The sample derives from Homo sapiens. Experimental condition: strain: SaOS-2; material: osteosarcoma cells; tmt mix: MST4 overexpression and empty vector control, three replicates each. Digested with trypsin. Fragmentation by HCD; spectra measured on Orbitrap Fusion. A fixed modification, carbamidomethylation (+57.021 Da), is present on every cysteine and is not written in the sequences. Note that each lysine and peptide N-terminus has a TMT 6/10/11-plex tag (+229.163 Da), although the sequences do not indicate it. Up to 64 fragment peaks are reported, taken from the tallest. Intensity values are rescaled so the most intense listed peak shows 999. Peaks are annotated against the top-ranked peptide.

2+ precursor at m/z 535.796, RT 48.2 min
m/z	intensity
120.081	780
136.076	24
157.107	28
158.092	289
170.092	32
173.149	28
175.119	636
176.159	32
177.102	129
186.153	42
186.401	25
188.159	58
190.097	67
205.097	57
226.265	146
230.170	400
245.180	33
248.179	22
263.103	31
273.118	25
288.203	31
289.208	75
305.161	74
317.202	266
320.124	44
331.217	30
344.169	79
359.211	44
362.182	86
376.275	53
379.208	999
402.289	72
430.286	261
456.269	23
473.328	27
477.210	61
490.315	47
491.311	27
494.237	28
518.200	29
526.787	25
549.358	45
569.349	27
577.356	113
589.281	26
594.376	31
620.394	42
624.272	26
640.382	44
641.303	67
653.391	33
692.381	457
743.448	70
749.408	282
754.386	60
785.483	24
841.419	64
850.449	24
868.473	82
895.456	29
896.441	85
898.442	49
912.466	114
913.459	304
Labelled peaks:
ion	m/z
y1	175.119
y3	379.208
y4	494.237
y5	641.303
y6	754.386
b1	317.202
b2	430.286
b3	577.356
b4	692.381
b5	749.408
y1-H2O	157.107
y1-NH3	158.092
y2-NH3	305.161
y3-NH3	362.182
y4-NH3	477.210
y5-NH3	624.272
a1	289.208
a2	402.289
a3	549.358
p-H2O(2+)	526.787
internal-GF-CO	177.102
internal-GF	205.097
internal-FD	263.103
internal-FDG	320.124
immonium F	120.081
tag ion	230.170
Matches:
- SIFDGFR: 0.99
PTMs: only the fixed ones
Matched intensity: 73%
Cleavages seen: 6 of 6
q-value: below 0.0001
Protein match: UBX domain-containing protein 7 (UBXN7, O94888)
Protein positions: 106-112
Organism: Homo sapiens
Measured neutral mass: 1069.577 Da